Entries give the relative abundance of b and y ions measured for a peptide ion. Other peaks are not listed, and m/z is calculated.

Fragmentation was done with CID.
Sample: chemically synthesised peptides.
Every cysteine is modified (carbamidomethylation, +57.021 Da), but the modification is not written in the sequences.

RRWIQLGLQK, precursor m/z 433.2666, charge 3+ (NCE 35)
147.113 80 = y1
250.148 10 = b3^2
313.210 10 = b2
370.719 40 = b5^2
427.261 170 = b6^2
445.277 30 = y4
455.772 260 = b7^2
512.314 999 = b8^2
558.361 40 = y5
576.343 909 = b9^2

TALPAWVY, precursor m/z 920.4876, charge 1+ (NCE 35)
454.266 140 = b5
467.229 10 = y3
635.319 689 = y5
640.345 400 = b6
739.414 999 = b7
748.403 130 = y6

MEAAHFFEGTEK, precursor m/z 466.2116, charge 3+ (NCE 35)
147.113 30 = y1
261.090 170 = b2
270.615 20 = b5^2
332.127 20 = b3
344.150 30 = b6^2
355.671 10 = y6^2
417.684 40 = b7^2
429.206 90 = y7^2
434.225 60 = y4
497.735 110 = y8^2
533.254 70 = y9^2
540.224 60 = b5
561.240 10 = b10^2
563.267 50 = y5
568.772 759 = y10^2
625.761 90 = b11^2
633.293 999 = y11^2
687.292 10 = b6
710.336 60 = y6
834.360 160 = b7
857.404 50 = y7

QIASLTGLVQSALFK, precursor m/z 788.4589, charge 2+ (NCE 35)
242.150 50 = b2
294.181 120 = y2
313.187 70 = b3
400.219 50 = b4
407.265 180 = y3
478.302 280 = y4
513.303 80 = b5
532.311 20 = y10^2
565.334 320 = y5
588.853 40 = y11^2
614.351 150 = b6
632.369 50 = y12^2
667.888 10 = y13^2
671.372 40 = b7
693.393 509 = y6
724.430 40 = y14^2
792.461 20 = y7
883.525 140 = b9
905.545 170 = y8
962.567 919 = y9
1011.583 100 = b10
1063.615 999 = y10
1098.615 60 = b11
1169.652 80 = b12
1176.699 190 = y11
1263.731 230 = y12
1282.737 110 = b13
1334.768 370 = y13
1429.805 60 = b14

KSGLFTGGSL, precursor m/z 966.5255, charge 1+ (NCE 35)
333.177 10 = y4
386.240 120 = b4
434.225 160 = y5
533.308 300 = b5
581.293 90 = y6
634.356 599 = b6
691.377 440 = b7
694.377 40 = y7
748.399 470 = b8
751.398 130 = y8
835.431 999 = b9
838.430 360 = y9

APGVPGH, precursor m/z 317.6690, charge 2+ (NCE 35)
156.077 30 = y1
169.097 140 = b2
226.119 20 = b3
282.150 999 = y6^2
310.151 280 = y3
325.187 90 = b4
409.219 20 = y4
466.241 350 = y5
563.294 20 = y6

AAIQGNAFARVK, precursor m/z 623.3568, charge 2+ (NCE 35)
246.181 40 = y2
256.166 70 = b3
384.224 50 = b4
402.282 130 = y3
403.238 30 = y7^2
431.748 40 = y8^2
441.246 30 = b5
473.319 220 = y4
495.778 370 = y9^2
500.770 140 = b10^2
550.304 30 = b11^2
552.320 819 = y10^2
555.289 30 = b6
587.838 200 = y11^2
691.425 220 = y6
773.394 30 = b8
805.468 210 = y7
844.431 100 = b9
862.489 999 = y8
990.548 380 = y9
1000.532 120 = b10
1099.601 160 = b11
1103.632 40 = y10

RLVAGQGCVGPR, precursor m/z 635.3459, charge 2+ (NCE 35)
329.193 154 = y3
341.703 154 = b7^2
369.261 154 = b3
428.262 154 = y4
440.298 154 = b4
497.319 230 = b5
499.764 77 = b10^2
548.290 307 = b11^2
588.292 154 = y5
645.314 154 = y6
682.399 154 = b7
773.372 77 = y7
830.394 384 = y8
842.430 384 = b8
901.431 538 = y9
941.499 845 = b9
998.520 692 = b10
1000.499 922 = y10
1095.573 230 = b11
1113.583 999 = y11

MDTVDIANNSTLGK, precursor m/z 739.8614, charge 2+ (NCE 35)
247.075 30 = b2
317.218 70 = y3
348.122 100 = b3
418.266 70 = y4
447.191 60 = b4
505.298 100 = y5
516.770 50 = y10^2
562.218 140 = b5
566.304 40 = y11^2
616.828 180 = y12^2
619.341 160 = y6
674.341 80 = y13^2
675.302 290 = b6
733.384 340 = y7
746.339 30 = b7
804.421 999 = y8
860.382 60 = b8
917.505 340 = y9
974.425 70 = b9
1032.532 789 = y10
1061.457 50 = b10
1131.600 120 = y11
1162.505 50 = b11
1232.648 50 = y12
1275.589 140 = b12
1332.610 40 = b13
1347.675 20 = y13

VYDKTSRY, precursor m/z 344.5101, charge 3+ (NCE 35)
263.139 70 = b2
327.682 40 = y5^2
338.182 190 = y2
385.196 420 = y6^2
425.214 20 = y3
466.727 999 = y7^2
526.262 20 = y4

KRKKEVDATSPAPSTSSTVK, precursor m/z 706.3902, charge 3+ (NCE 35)
385.256 40 = b6^2
403.716 170 = y8^2
413.298 20 = b3
434.261 40 = y4
439.235 20 = y9^2
442.769 220 = b7^2
478.288 100 = b8^2
487.761 210 = y10^2
521.293 40 = y5
528.812 390 = b9^2
531.277 70 = y11^2
541.393 70 = b4
572.328 889 = b10^2
620.854 90 = b11^2
622.341 50 = y6
656.373 420 = b12^2
670.436 30 = b5
674.833 170 = y14^2
748.415 10 = b14^2
769.504 30 = b6
788.889 20 = y16^2
798.939 30 = b15^2
806.425 579 = y8
842.455 10 = b16^2
852.936 30 = y17^2
877.463 100 = y9
884.531 40 = b7
885.971 20 = b17^2
916.984 30 = y18^2
936.495 30 = b18^2
955.568 50 = b8
974.515 999 = y10
986.029 180 = b19^2
995.034 30 = y19^2
1056.616 30 = b9
1061.547 180 = y11
1143.648 90 = b10
1162.595 60 = y12
1233.632 60 = y13
1311.738 20 = b12

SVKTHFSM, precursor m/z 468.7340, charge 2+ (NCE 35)
150.058 120 = y1
187.108 280 = b2
237.090 519 = y2
261.112 20 = y4^2
277.158 10 = b5^2
315.203 20 = b3
350.692 200 = b6^2
375.684 689 = y6^2
384.159 220 = y3
394.208 999 = b7^2
416.250 60 = b4
425.218 110 = y7^2
521.218 70 = y4
553.309 500 = b5
622.265 250 = y5
700.378 659 = b6
750.360 909 = y6
787.410 140 = b7